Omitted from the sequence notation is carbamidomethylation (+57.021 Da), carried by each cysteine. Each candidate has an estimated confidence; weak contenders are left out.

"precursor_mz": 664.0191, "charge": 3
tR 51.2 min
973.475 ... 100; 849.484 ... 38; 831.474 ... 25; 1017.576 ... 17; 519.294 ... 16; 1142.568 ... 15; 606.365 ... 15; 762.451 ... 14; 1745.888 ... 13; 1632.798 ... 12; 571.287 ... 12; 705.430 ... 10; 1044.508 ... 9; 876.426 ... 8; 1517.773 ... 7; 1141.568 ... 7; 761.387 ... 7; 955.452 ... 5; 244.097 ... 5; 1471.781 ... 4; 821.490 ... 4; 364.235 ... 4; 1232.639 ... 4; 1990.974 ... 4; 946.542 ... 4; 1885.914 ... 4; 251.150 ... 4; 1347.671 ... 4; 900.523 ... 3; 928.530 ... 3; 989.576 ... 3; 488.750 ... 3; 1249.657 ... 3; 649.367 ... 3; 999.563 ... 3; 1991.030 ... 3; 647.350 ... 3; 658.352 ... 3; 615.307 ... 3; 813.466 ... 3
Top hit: LHIIEVGSPAPDNQPFQK
Estimated confidence: confident
PTMs: none
Monoisotopic mass: 1989.0320 Da
Error: +1.8 ppm
Bonds covered: 12 of 17
Residues whose order the peaks leave open: L1-H2, I4-E5, P15-K18
Matched peaks:
b2 251.150
b3 364.235
y4 519.294
y10++ 571.287
b5 606.365
y5 647.350
parent-NH3+++ 658.352
b6 705.430
y6 761.387
b7 762.451
a8 821.490
b8-H2O 831.474
b8 849.484
y7 876.426
b9-H2O 928.530
b9 946.542
y8-H2O 955.452
y8 973.475
a10 989.576
b10-H2O 999.563
b10 1017.576
y9 1044.508
y10 1141.568

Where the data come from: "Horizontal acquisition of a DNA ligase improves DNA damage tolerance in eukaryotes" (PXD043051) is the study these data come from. Organism: Adineta vaga. Sample conditions: material: whole animal soluble protein extract. Proteins were digested with trypsin. The instrument was timsTOF Pro.